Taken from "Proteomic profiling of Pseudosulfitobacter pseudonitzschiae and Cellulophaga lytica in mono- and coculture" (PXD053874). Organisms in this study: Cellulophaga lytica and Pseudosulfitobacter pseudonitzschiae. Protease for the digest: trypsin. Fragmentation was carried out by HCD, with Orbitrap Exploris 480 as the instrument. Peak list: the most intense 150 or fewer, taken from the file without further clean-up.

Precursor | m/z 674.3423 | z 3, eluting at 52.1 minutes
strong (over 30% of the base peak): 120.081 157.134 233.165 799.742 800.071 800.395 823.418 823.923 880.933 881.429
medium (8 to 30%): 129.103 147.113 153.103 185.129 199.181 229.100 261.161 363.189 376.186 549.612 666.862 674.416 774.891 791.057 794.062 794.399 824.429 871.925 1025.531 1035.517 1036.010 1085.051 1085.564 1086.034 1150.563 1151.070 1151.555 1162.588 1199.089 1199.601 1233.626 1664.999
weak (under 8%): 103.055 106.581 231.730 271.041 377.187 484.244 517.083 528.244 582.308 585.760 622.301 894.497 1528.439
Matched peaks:
m/z 120.081: F immonium
m/z 129.103: y1-H2O
m/z 147.113: y1
m/z 233.165: a2
m/z 261.161: b2
m/z 363.189: y3
m/z 376.186: b3
m/z 377.187: b3 iso1
m/z 484.244: internal PTDVA
m/z 666.862: y12²⁺
m/z 774.891: y14²⁺
m/z 823.418: y15²⁺
m/z 823.923: y15²⁺ iso1
m/z 824.429: y15²⁺ iso2
m/z 871.925: y16-H2O²⁺
m/z 880.933: y16²⁺
m/z 881.429: y16²⁺ iso1
m/z 894.497: y8
m/z 1025.531: y9
m/z 1162.588: y10
m/z 1233.626: y11
Best hit: FLDPTDVAHMASFLISEK
Chance of being right: 99%
Elemental formula: C92H141N21O28S | Precursor mass error: +3.7 ppm | Bonds covered: 10 of 17 | Protein match: Short-chain dehydrogenase/reductase SDR (Celly_3168, F0REH0) | Protein positions: 190-207 | Protein's organism: Cellulophaga lytica